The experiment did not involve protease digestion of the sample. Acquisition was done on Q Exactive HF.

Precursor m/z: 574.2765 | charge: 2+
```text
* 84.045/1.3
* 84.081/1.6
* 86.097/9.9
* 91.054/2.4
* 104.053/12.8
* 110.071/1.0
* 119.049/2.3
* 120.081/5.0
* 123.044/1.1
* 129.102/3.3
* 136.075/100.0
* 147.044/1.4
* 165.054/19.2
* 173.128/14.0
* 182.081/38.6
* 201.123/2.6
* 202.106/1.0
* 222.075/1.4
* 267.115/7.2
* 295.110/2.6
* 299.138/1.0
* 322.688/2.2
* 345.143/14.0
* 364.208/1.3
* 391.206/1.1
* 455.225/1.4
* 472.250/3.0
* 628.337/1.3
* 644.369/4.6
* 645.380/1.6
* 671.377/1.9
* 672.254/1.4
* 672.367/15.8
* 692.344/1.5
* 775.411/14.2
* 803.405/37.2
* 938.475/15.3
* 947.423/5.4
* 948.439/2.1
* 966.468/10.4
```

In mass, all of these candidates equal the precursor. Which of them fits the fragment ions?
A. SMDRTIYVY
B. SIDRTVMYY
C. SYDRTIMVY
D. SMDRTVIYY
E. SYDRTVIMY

B = SIDRTVMYY. Series b and y, matched ions: 2 for A, 8 for B, 2 for C, 4 for D and 2 for E.

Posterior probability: 99%
Fragment matches: 86.097: immonium L/I, 104.053: immonium M, 136.075: immonium Y, 173.128: a2, 182.081: y1, 201.123: b2, 267.115: internal MY-CO, 295.110: internal MY, 345.143: y2, 455.225: b4-NH3, 472.250: b4, 644.369: a6, 645.380: a6 isotope, 672.367: b6, 775.411: a7, 803.405: b7, 938.475: a8, 947.423: y7, 948.439: y7 isotope, 966.468: b8